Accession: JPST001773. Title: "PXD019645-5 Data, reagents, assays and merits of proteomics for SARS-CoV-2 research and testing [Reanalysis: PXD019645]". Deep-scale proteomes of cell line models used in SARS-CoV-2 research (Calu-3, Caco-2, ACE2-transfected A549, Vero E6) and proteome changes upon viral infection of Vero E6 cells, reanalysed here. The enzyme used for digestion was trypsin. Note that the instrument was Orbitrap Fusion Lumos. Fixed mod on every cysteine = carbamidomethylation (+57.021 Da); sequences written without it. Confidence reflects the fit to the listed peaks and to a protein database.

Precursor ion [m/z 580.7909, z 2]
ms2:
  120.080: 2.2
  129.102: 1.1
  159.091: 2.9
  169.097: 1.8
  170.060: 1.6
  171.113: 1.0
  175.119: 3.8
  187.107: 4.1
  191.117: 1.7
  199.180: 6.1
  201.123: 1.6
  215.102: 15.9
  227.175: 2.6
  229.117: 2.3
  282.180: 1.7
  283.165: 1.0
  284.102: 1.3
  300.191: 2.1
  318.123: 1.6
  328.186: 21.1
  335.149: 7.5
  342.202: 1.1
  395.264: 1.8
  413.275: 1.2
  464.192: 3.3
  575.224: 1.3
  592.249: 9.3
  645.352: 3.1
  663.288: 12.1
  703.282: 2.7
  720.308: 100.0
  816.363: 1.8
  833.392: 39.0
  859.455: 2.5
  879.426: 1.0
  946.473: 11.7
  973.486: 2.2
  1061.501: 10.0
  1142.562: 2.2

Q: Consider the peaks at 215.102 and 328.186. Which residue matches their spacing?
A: With a residue mass of 113.084, leucine or isoleucine (L/I) matches the gap of 113.084.

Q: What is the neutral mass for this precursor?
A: The m/z less the proton mass (1.00728), all multiplied by 2, is 1159.567 Da.

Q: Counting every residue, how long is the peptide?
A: 10 residues long.

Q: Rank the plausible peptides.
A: VDLLGAQECR (secure, 99%)

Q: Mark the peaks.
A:
- y1, 175.119
- y2, 335.149
- y3, 464.192
- y4, 592.249
- y5, 663.288
- y6, 720.308
- y7, 833.392
- y8, 946.473
- y9, 1061.501
- b2, 215.102
- b3, 328.186
- y2-NH3, 318.123
- y4-NH3, 575.224
- y6-NH3, 703.282
- y7-NH3, 816.363
- a2, 187.107
- a3, 300.191
- internal LG, 171.113
- internal LL-CO, 199.180
- internal DL-CO, 201.123
- internal LL, 227.175
- internal DL, 229.117
- internal DLL, 342.202